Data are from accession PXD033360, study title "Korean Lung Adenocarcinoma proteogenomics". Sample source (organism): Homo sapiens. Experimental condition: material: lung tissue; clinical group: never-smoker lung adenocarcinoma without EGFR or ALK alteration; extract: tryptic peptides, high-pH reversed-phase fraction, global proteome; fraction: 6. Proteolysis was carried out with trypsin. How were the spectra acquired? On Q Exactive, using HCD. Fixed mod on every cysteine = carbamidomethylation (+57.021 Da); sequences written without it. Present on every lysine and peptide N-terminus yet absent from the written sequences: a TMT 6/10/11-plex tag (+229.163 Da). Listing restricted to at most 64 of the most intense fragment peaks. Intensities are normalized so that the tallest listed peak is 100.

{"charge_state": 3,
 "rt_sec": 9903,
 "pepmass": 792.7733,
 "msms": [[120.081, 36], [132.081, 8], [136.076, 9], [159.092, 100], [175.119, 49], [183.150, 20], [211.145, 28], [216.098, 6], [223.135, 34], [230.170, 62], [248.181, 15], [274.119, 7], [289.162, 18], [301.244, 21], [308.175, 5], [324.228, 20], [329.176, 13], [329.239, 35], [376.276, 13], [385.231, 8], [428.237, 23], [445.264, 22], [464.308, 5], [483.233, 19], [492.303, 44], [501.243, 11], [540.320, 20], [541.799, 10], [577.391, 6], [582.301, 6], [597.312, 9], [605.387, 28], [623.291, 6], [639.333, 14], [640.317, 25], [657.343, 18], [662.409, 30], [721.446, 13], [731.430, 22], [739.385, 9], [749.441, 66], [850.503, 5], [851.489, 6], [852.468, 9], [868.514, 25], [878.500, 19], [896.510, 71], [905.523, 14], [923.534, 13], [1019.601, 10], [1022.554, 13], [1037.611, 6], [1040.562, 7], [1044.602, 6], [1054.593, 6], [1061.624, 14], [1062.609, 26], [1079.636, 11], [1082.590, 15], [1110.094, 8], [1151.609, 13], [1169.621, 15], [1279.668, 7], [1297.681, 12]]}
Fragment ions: 175.12 is y1; 445.26 is y3; 223.14 is y3(2+); 657.34 is y5; 329.18 is y5(2+); 1079.64 is y9; 540.32 is y9(2+); 329.24 is b1; 492.30 is b2; 605.39 is b3; 662.41 is b4; 749.44 is b5; 896.51 is b6; 1082.59 is b7; 1169.62 is b8; 1297.68 is b9; 428.24 is y3-NH3; 639.33 is y5-H2O; 640.32 is y5-NH3; 739.39 is y6-NH3; 851.49 is y7-H2O; 852.47 is y7-NH3; 1061.62 is y9-H2O; 1062.61 is y9-NH3; 731.43 is b5-H2O; 878.50 is b6-H2O; 1151.61 is b8-H2O; 1279.67 is b9-H2O; 301.24 is a1; 464.31 is a2; 577.39 is a3; 721.45 is a5; 868.51 is a6; 1054.59 is a7; 183.15 is internal-PL-CO; 211.15 is internal-PL; 216.10 is internal-SQ; 274.12 is internal-WS; 324.23 is internal-PLL; 483.23 is internal-PDNR; 120.08 is immonium F; 136.08 is immonium Y; 159.09 is immonium W; 230.17 is tag ion
Assignment: VYIGSFWSQPLLVPDNRR (secure)
Modified residues: only the fixed ones
Monoisotopic mass: 2375.2953 Da
Share of listed intensity explained: 85%
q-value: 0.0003
Protein: EH domain-containing protein 2 (EHD2, Q9NZN4)
Residues: 252-269
Species: Homo sapiens